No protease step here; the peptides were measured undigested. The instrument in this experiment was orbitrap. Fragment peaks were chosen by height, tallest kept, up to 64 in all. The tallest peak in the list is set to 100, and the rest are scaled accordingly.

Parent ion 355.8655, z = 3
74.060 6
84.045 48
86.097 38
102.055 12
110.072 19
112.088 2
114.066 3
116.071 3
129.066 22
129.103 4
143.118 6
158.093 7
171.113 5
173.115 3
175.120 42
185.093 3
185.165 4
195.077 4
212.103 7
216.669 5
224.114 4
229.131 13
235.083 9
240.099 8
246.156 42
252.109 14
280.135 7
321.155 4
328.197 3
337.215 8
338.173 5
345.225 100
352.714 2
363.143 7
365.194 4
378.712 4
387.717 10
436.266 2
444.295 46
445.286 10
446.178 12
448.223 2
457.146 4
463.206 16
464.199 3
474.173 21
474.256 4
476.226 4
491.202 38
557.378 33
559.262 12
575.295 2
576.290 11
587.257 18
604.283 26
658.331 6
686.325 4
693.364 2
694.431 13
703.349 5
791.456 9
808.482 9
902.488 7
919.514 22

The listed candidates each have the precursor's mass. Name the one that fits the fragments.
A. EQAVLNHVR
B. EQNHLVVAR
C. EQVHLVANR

Answer: B, EQNHLVVAR.

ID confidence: 0.99
Peak identities:
| m/z | ion |
|---|---|
| 84.045 | immonium E-H2O |
| 86.097 | immonium L/I |
| 102.055 | a1 |
| 110.072 | immonium H |
| 112.088 | immonium R-NH3 |
| 143.118 | int(VA-CO) |
| 158.093 | y1-NH3 |
| 171.113 | int(VA) |
| 173.115 | y3++ |
| 175.120 | y1 |
| 224.114 | int(NH-CO) |
| 229.131 | y2-NH3 |
| 240.099 | b2-H2O |
| 246.156 | y2 |
| 252.109 | int(NH) |
| 328.197 | y3-NH3 |
| 345.225 | y3 |
| 365.194 | int(NHL) |
| 444.295 | y4 |
| 491.202 | b4-H2O |
| 557.378 | y5 |
| 604.283 | b5-H2O |
| 694.431 | y6 |
| 703.349 | b6-H2O |
| 791.456 | y7-NH3 |
| 808.482 | y7 |
| 919.514 | y8-NH3 |